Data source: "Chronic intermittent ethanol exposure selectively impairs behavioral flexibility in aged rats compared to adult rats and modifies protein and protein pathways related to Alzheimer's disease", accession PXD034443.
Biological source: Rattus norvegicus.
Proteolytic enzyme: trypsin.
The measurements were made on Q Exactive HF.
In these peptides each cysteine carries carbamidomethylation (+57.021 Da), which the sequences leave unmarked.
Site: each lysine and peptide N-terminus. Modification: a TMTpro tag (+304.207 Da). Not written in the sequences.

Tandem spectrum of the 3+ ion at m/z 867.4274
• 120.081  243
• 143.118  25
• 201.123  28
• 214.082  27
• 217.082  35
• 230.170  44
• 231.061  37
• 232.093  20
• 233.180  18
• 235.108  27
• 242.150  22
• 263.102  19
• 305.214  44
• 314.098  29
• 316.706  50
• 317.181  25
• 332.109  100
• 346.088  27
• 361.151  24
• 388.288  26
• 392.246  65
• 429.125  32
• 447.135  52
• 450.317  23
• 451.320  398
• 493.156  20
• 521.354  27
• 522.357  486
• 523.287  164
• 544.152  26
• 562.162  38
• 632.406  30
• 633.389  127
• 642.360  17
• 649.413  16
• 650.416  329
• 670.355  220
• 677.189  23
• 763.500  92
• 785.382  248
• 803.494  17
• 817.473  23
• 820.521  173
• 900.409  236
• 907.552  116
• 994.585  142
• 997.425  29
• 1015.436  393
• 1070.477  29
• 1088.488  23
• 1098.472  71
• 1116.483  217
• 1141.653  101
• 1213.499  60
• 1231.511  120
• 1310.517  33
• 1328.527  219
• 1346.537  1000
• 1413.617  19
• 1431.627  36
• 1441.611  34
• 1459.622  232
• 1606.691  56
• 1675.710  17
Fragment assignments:
1346.54 b9
522.36 y2
451.32 y1
1015.44 b6
650.42 y3
785.38 b4
120.08 imm. F
900.41 b5
1459.62 b10
670.36 b3
1328.53 b9-H2O
1116.48 b7
820.52 y5
523.29 b2
994.59 y7
633.39 y3-NH3
1231.51 b8
907.55 y6
1141.65 y8
332.11 int DDT
763.50 y4
1098.47 b7-H2O
392.25 b1
1213.50 b8-H2O
1606.69 b11
447.14 int DDDT
305.21 tag ion
231.06 int DD
1431.63 a10
217.08 int DT
1441.61 b10-H2O
632.41 y3-H2O
997.43 b6-H2O
314.10 int DDT-H2O
214.08 int SSG-H2O
346.09 int DDD
235.11 int FS
1088.49 a7
242.15 int LQ
493.16 int FDDD
232.09 int SSG
263.10 int FD
642.36 a3
1675.71 b12-H2O
803.49 y5-NH3
Likeliest peptide: SMFDDDTDDIFSSGLQAK (99%)
Backbone bonds with an ion: 17 of 17 | Neutral mass: 2599.260 Da